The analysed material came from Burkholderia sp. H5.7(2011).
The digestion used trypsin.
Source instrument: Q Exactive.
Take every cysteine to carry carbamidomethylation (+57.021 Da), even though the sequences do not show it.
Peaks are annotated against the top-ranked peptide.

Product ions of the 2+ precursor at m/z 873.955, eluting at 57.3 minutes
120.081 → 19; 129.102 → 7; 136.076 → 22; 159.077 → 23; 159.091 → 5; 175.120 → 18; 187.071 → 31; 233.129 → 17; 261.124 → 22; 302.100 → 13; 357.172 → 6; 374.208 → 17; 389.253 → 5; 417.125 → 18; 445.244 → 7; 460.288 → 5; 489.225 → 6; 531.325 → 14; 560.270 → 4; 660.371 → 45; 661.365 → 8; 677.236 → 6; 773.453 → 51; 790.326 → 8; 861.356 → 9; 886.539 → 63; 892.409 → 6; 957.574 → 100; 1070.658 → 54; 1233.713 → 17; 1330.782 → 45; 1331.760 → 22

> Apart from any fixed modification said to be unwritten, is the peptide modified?
None to report.

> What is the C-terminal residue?
Arginine (R).

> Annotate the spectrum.
175.120 = y1; 389.253 = y3; 460.288 = y4; 531.325 = y5; 660.371 = y6; 773.453 = y7; 886.539 = y8; 957.574 = y9; 1070.658 = y10; 1233.713 = y11; 1330.782 = y12; 187.071 = b2; 302.100 = b3; 417.125 = b4; 677.236 = b6; 790.326 = b7; 861.356 = b8; 159.077 = a2; 233.129 = PY-CO internal; 261.124 = PY internal; 374.208 = PYL internal; 445.244 = PYLA internal; 136.076 = immonium Y

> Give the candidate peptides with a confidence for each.
* DADDPYLALLEAATLR | 99%

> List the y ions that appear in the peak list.
y1, y3, y4, y5, y6, y7, y8, y9, y10, y11 and y12.

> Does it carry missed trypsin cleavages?
Count: 0.

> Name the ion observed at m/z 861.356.
Ion: b8. m/z: 861.356. Corresponds to the first 8 residues (DADDPYLA), charge 1+.

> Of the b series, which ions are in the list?
b2, b3, b4, b6, b7 and b8.